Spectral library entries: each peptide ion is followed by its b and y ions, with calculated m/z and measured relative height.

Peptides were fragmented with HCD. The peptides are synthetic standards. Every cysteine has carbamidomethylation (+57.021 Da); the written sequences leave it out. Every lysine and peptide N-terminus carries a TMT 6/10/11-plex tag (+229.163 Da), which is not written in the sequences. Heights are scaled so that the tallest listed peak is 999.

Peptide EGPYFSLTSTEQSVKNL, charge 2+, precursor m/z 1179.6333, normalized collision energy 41
359.213 999 b(1)
416.234 599 b(2)
513.287 160 b(3)
603.403 500 y(3)
676.350 440 b(4)
702.471 140 y(4)
789.503 160 y(5)
823.419 340 b(5)
910.451 380 b(6)
917.562 130 y(6)
1023.535 160 b(7)
1046.604 60 y(7)
1124.583 100 b(8)
1234.684 80 y(9)

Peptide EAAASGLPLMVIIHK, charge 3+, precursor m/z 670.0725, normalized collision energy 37
257.171 300 y(2)^2
313.713 120 y(3)^2
359.213 50 b(1)
370.255 60 y(4)^2
376.276 509 y(1)
419.789 30 y(5)^2
430.250 40 b(2)
485.309 30 y(6)^2
501.287 80 b(3)
513.335 869 y(2)
572.324 100 b(4)
590.378 50 y(8)^2
626.419 509 y(3)
659.356 90 b(5)
716.378 639 b(6)
739.503 330 y(4)
829.462 999 b(7)
838.571 160 y(5)
926.514 40 b(8)
969.612 80 y(6)
1039.599 180 b(9)
1082.696 30 y(7)
1170.639 70 b(10)
1179.749 40 y(8)
1269.707 40 b(11)
1382.792 10 b(12)

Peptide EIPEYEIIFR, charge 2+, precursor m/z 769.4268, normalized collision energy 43
175.119 340 y(1)
322.187 90 y(2)
359.213 999 b(1)
435.271 50 y(3)
472.297 370 b(2)
548.355 150 y(4)
569.350 10 b(3)
677.398 20 y(5)
698.392 200 b(4)
840.461 90 y(6)
861.456 80 b(5)
969.504 20 y(7)
990.498 170 b(6)
1066.557 170 y(8)
1103.582 30 b(7)
1179.641 60 y(9)

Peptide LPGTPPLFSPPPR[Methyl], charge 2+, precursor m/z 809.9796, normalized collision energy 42
189.135 80 y(1)
286.187 40 y(2)
343.254 999 b(1)
383.240 60 y(3)
440.307 40 b(2)
462.769 30 y(8)^2
480.293 440 y(4)
497.328 130 b(3)
511.295 130 y(9)^2
567.325 140 y(5)
598.376 310 b(4)
714.393 110 y(6)
827.477 40 y(7)
905.566 60 b(7)
924.530 120 y(8)
1021.583 200 y(9)
1052.634 20 b(8)
1122.631 20 y(10)
1139.666 20 b(9)
1179.652 30 y(11)
1276.705 370 y(12)

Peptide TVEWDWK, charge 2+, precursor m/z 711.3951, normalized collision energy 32
331.218 270 b(1)
376.276 340 y(1)
430.286 190 b(2)
559.329 380 b(3)
562.355 999 y(2)
677.382 170 y(3)
745.408 90 b(4)
860.435 789 b(5)
863.461 240 y(4)
992.504 200 y(5)
1046.514 80 b(6)
1091.572 140 y(6)

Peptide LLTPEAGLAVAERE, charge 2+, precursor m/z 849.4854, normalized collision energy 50
148.060 30 y(1)
304.162 220 y(2)
343.254 999 b(1)
433.204 20 y(3)
456.338 330 b(2)
504.241 40 y(4)
557.386 240 b(3)
603.310 20 y(5)
674.347 20 y(6)
783.481 60 b(5)
787.431 20 y(7)
844.452 10 y(8)
854.518 30 b(6)
911.540 90 b(7)
915.489 40 y(9)
1141.585 20 y(11)

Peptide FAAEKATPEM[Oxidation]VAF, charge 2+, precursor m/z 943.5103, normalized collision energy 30
237.123 40 y(2)
377.239 170 b(1)
448.276 90 b(2)
519.313 90 b(3)
538.829 200 b(6)^2
589.353 779 b(7)^2
648.355 120 b(4)
702.400 729 b(9)^2
709.323 210 y(6)
775.918 939 b(10)^2
810.370 50 y(7)
825.452 889 b(11)^2
860.971 999 b(12)^2
1005.613 100 b(5)
1076.651 200 b(6)
1177.698 450 b(7)
1238.665 30 y(9)
1403.793 70 b(9)
1509.782 40 y(12)

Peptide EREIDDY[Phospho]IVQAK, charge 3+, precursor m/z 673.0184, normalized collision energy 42
224.160 20 y(2)^2
258.161 70 b(2)^2
288.189 10 y(3)^2
322.682 130 b(3)^2
359.213 30 b(1)
376.276 500 y(1)
379.224 60 b(4)^2
436.737 350 b(5)^2
447.313 410 y(2)
494.251 999 b(6)^2
515.314 20 b(2)
575.371 310 y(3)
615.766 450 b(7)^2
644.357 20 b(3)
672.308 80 b(8)^2
674.440 230 y(4)
721.842 20 b(9)^2
757.441 10 b(4)
787.524 30 y(5)
872.468 60 b(5)
987.494 150 b(6)
1030.554 20 y(6)
1230.524 40 b(7)
1343.608 10 b(8)

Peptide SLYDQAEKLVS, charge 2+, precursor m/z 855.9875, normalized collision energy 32
317.202 160 b(1)
430.286 170 b(2)
593.350 110 b(3)
675.460 150 y(4)
697.390 619 b(8)^2
697.890 210 y(10)^2
708.377 609 b(4)
753.932 829 b(9)^2
803.466 999 b(10)^2
804.503 90 y(5)
836.435 130 b(5)
875.540 110 y(6)
907.472 100 b(6)
1003.599 320 y(7)
1036.515 170 b(7)
1118.625 120 y(8)
1281.689 140 y(9)
1394.773 70 y(10)

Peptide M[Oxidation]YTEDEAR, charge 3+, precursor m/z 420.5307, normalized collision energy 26
175.119 140 y(1)
246.156 410 y(2)
360.662 60 y(6)^2
375.199 380 y(3)
490.226 999 y(4)
540.269 979 b(2)
619.268 829 y(5)
720.316 659 y(6)

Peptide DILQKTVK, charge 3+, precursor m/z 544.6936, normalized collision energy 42
345.197 819 b(1)
376.276 999 y(1)
458.281 360 b(2)
467.328 110 y(4)^2
475.344 180 y(2)
528.845 100 b(5)^2
531.358 70 y(5)^2
571.365 330 b(3)
576.392 390 y(3)
579.368 200 b(6)^2
587.900 220 y(6)^2
628.903 160 b(7)^2
644.442 170 y(7)^2
699.424 270 b(4)
933.650 90 y(4)

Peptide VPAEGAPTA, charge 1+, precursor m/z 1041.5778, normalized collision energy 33
191.103 20 y(2)
288.155 330 y(3)
329.239 999 b(1)
359.193 30 y(4)
426.291 40 b(2)
497.328 110 b(3)
545.257 20 y(6)
626.371 230 b(4)
683.393 260 b(5)
713.346 340 y(8)
754.430 529 b(6)
851.482 10 b(7)
952.530 30 b(8)

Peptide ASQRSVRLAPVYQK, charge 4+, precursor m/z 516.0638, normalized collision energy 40
301.207 105 b(1)
336.703 210 b(4)^2
338.872 350 b(7)^3
376.276 999 y(1)
376.566 105 b(8)^3
388.239 158 b(2)
400.245 175 b(9)^3
432.263 88 y(5)^2
432.596 315 b(10)^3
465.619 158 b(11)^3
504.334 911 y(2)
507.804 210 b(7)^2
519.974 140 b(12)^3
562.660 140 b(13)^3
602.374 88 y(8)^2
648.391 140 b(10)^2
667.398 929 y(3)
695.424 315 y(10)^2
697.925 245 b(11)^2
766.466 158 y(4)
779.457 140 b(12)^2
863.519 193 y(5)